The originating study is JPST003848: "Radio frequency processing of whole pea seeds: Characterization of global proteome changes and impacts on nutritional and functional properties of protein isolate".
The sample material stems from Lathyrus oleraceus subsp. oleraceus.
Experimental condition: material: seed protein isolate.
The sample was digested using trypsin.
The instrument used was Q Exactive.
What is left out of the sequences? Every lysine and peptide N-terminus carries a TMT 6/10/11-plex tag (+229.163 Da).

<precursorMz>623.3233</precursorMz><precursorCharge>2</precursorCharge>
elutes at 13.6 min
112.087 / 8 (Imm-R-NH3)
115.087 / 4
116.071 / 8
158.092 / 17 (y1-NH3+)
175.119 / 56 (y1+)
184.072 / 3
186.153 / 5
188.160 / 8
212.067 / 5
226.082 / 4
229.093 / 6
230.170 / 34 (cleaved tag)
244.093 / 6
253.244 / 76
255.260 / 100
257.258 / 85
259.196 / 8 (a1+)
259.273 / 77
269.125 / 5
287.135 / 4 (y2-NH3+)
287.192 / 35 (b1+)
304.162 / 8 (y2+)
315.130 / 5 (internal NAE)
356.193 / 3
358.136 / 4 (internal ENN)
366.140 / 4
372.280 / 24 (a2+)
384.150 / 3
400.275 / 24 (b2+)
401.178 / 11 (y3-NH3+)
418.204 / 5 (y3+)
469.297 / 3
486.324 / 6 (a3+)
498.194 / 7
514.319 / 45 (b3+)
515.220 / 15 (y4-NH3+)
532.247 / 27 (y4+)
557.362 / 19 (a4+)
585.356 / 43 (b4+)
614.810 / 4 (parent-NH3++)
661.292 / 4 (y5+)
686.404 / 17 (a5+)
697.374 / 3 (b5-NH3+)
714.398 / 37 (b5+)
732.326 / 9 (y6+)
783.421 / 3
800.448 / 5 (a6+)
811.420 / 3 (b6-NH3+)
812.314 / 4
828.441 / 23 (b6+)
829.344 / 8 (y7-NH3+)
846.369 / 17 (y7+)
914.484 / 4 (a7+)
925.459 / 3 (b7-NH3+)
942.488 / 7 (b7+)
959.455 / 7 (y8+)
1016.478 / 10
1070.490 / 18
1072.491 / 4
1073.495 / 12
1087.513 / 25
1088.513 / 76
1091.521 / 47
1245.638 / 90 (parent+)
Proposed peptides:
  GINAENNER, probability 99%
PTMs: only the fixed ones | Precursor error: +0.7 ppm | Bond coverage: 8 of 8 | Termini: one end was not made by the enzyme | Order taken from the database: none